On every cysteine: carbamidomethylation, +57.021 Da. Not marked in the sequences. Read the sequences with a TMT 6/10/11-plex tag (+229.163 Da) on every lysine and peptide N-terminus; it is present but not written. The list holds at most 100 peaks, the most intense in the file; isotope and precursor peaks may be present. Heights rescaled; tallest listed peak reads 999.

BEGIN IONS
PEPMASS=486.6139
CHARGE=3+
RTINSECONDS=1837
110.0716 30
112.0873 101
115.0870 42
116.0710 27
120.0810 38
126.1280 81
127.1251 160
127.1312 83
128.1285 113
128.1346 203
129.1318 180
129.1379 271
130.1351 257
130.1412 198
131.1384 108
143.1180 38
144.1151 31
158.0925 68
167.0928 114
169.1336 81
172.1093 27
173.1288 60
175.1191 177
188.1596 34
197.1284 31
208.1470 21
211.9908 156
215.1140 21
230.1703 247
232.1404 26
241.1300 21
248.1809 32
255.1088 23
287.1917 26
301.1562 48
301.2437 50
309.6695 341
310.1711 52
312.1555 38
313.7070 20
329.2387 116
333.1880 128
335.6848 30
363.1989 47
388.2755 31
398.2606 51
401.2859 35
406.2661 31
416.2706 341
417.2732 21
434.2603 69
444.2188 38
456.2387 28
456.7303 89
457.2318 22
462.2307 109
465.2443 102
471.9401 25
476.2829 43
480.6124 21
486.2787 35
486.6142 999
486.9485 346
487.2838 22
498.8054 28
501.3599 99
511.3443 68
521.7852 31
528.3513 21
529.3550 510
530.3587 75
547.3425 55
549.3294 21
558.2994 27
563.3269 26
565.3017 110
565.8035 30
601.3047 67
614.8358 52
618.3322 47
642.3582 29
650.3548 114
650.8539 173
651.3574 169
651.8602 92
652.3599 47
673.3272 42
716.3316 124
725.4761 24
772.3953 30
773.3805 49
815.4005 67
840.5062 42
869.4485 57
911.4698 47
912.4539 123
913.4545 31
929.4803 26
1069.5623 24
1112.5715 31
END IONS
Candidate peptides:
* VSLPVDRETGR, confident, 99%
Formula: C59[13C]4H109N18[15N]O20; Theoretical neutral mass: 1456.8201 Da; Intensity explained: 78%; Backbone bonds with an ion: 9 of 10; Observed mass: 1456.820 Da
Annotated peaks:
175.1191,y1
232.1404,y2
333.1880,y3
462.2307,y4
618.3322,y5
309.6695,y5++
929.4803,y8
465.2443,y8++
521.7852,y9++
565.3017,y10++
329.2387,b1
416.2706,b2
529.3550,b3
725.4761,b5
840.5062,b6
498.8054,b7++
563.3269,b8++
642.3582,b10++
158.0925,y1-NH3
215.1140,y2-NH3
444.2188,y4-H2O
601.3047,y5-NH3
301.1562,y5-NH3++
716.3316,y6-NH3
815.4005,y7-NH3
911.4698,y8-H2O
912.4539,y8-NH3
456.2387,y8-H2O++
456.7303,y8-NH3++
1112.5715,y10-NH3
398.2606,b2-H2O
511.3443,b3-H2O
301.2437,a1
388.2755,a2
501.3599,a3
480.6124,precursor-H2O+++
486.6142,precursor+++
169.1336,internal-PV-CO
197.1284,internal-PV
312.1555,internal-PVD
112.0873,imm(R-NH3)
230.1703,intact tag
126.1280,reporter
127.1251,reporter
127.1312,reporter
128.1285,reporter
128.1346,reporter
129.1318,reporter
129.1379,reporter
130.1351,reporter
130.1412,reporter
131.1384,reporter
310.1711,y5++ isotope
417.2732,b2 isotope
457.2318,y8-NH3++ isotope
486.9485,precursor+++ isotope
487.2838,precursor+++ 2nd isotope
530.3587,b3 isotope
565.8035,y10++ isotope
913.4545,y8-NH3 isotope

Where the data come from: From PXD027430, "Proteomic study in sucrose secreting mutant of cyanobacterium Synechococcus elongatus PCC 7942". Derived from Synechococcus elongatus PCC 7942 = FACHB-805. Experimental condition: strain: PCC 7942. Cleaved with trypsin. Tandem mass spectra were obtained on Q Exactive HF.